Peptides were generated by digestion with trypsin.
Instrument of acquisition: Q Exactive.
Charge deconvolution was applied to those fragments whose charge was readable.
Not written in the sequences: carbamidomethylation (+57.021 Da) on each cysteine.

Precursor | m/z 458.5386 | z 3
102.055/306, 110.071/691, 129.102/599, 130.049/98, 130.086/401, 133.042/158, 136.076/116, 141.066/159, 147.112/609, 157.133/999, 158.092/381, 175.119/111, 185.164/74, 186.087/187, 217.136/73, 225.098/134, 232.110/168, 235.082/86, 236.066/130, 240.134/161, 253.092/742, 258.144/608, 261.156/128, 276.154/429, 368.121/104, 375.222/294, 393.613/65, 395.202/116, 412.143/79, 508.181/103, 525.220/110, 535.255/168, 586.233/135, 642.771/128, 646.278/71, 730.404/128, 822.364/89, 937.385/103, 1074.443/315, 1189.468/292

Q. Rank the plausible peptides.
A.
1. ALDHDGTECVEK (0.99)

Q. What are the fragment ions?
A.
| m/z | ion |
|---|---|
| 102.055 | Imm-E |
| 110.071 | Imm-H |
| 129.102 | y1-H2O |
| 130.086 | y1-NH3 |
| 133.042 | Imm-C(cam) |
| 147.112 | y1 |
| 157.133 | a2 |
| 225.098 | internal DH-CO |
| 253.092 | internal DH |
| 258.144 | y2-H2O |
| 276.154 | y2 |
| 375.222 | y3 |
| 535.255 | y4 |
| 586.233 | y10-H2O^2 |
| 642.771 | y11-H2O^2 |
| 646.278 | y5-H2O |
| 822.364 | y7 |
| 937.385 | y8 |
| 1074.443 | y9 |
| 1189.468 | y10 |